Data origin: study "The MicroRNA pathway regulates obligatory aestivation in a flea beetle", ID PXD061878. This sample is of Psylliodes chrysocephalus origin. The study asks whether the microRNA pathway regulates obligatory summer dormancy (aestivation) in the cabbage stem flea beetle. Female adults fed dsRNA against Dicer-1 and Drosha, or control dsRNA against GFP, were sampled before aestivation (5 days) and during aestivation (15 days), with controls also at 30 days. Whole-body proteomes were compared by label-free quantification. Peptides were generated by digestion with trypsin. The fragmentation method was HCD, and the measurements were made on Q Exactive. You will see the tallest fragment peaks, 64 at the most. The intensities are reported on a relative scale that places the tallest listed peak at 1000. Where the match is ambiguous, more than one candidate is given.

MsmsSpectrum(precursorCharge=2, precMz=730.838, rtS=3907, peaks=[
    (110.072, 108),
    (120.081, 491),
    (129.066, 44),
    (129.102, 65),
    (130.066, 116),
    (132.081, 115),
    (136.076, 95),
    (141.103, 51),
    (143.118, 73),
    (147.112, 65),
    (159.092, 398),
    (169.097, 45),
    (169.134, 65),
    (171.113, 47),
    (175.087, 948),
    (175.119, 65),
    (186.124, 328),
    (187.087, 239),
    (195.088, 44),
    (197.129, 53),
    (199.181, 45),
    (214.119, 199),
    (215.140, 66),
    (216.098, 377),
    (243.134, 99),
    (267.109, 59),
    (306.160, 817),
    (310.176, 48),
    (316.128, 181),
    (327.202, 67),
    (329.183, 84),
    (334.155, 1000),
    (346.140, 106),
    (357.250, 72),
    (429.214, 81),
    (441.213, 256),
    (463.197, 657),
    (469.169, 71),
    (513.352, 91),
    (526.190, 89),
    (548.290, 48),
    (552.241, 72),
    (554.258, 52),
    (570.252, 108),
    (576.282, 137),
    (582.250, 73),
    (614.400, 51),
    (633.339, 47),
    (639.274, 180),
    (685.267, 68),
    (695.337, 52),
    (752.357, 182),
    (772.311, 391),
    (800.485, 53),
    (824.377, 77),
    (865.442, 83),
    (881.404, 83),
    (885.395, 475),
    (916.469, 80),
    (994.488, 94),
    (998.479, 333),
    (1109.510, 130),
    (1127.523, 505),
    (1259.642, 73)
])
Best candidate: FWEIISDEHGID, almost certain, 99%
PTMs: none | Formula: C67H93N15O22 | Bond coverage: 6 of 11 | Residues whose order the peaks leave open: F1-W2, S6-D7, H9-D12
Peaks accounted for: y4 = 441.213, y5 = 570.252, y7 = 772.311, y8 = 885.395, y9 = 998.479, y10 = 1127.523, b2 = 334.155, b3 = 463.197, b4 = 576.282, y5-H2O = 552.241, y10-H2O = 1109.510, a2 = 306.160, a4 = 548.290, internal GI-CO = 143.118, internal GI = 171.113, internal HG = 195.088, internal EI-CO = 215.140, internal EI = 243.134, internal EH = 267.109, internal WE = 316.128, internal WEI = 429.214, internal SDEH = 469.169, H immonium = 110.072, F immonium = 120.081, W immonium = 159.092